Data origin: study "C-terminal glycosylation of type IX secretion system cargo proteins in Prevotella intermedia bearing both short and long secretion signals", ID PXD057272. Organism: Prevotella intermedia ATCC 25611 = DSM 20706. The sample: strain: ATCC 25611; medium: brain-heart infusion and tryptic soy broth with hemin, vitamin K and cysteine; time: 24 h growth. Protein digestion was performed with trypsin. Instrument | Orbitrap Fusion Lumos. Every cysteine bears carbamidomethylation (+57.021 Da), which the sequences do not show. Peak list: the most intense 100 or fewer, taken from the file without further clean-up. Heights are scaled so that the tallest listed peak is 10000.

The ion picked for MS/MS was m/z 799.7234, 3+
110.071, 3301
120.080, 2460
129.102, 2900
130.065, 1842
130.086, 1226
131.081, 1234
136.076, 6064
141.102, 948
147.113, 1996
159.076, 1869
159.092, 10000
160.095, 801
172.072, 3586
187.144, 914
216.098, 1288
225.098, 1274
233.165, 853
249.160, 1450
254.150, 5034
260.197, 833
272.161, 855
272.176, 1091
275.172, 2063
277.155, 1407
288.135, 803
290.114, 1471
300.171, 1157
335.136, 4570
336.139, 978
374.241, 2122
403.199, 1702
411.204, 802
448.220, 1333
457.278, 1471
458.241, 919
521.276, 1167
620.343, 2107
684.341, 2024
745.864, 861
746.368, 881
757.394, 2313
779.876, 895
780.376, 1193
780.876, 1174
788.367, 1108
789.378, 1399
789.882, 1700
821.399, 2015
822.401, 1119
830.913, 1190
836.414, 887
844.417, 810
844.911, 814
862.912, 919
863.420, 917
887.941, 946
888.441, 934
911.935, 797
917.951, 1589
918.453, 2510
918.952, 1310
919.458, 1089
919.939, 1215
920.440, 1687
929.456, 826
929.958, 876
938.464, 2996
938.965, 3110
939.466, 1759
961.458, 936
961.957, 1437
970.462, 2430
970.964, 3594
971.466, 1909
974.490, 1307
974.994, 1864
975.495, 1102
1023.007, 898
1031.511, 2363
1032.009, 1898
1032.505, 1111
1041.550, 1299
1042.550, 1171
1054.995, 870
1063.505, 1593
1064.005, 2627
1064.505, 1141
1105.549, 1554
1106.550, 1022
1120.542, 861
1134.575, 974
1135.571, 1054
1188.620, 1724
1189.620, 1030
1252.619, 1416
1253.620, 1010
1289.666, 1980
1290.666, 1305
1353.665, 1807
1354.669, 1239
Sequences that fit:
1) GTLWTNFSHTFGNLHYM(ox)VGAK, 0.90
Modified residues: oxidation on M17
Chemical formula: C110H157N29O30S
Backbone bonds with an ion: 16 of 20
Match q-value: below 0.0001
Observed mass: 2396.148 Da
Order not shown by the fragments: G1-T2, G12-L14, G19-A20
Assignments: 147.113 is y1, 275.172 is y3, 374.241 is y4, 521.276 is y5, 684.341 is y6, 821.399 is y7, 411.204 is y7++, 1105.549 is y10, 1252.619 is y11, 1353.665 is y12, 745.864 is y13++, 789.378 is y14++, 862.912 is y15++, 919.939 is y16++, 970.462 is y17++, 1063.505 is y18++, 159.076 is b2, 272.161 is b3, 458.241 is b4, 129.102 is y1-H2O, 130.086 is y1-NH3, 457.278 is y5-CH4SO, 620.343 is y6-CH4SO, 1031.511 is y9-NH3, 1041.550 is y10-CH4SO, 1188.620 is y11-CH4SO, 1289.666 is y12-CH4SO, 830.913 is y15-CH4SO++, 887.941 is y16-CH4SO++, 938.464 is y17-CH4SO++, 961.458 is y17-H2O++, 961.957 is y17-NH3++, 1054.995 is y18-NH3++, 254.150 is b3-H2O, 779.876 is b14-H2O++, 780.376 is b14-NH3++, 131.081 is a2, 172.072 is internal GN, 216.098 is internal TN, 225.098 is internal SH, 272.176 is internal LW-CO, 288.135 is internal WT, 300.171 is internal LW, 110.071 is immonium H, 120.080 is immonium F, 136.076 is immonium Y, 159.092 is immonium W, 160.095 is immonium W iso1, 746.368 is y13++ iso1, 780.876 is b14-NH3++ iso1, 789.882 is y14++ iso1, 822.401 is y7 iso1, 863.420 is y15++ iso1, 888.441 is y16-CH4SO++ iso1, 920.440 is y16++ iso1, 938.965 is y17-CH4SO++ iso1, 939.466 is y17-CH4SO++ iso2, 970.964 is y17++ iso1, 971.466 is y17++ iso2, 1032.505 is y9-NH3 iso1, 1042.550 is y10-CH4SO iso1, 1064.005 is y18++ iso1, 1064.505 is y18++ iso2, 1106.550 is y10 iso1, 1189.620 is y11-CH4SO iso1, 1253.620 is y11 iso1, 1290.666 is y12-CH4SO iso1, 1354.669 is y12 iso1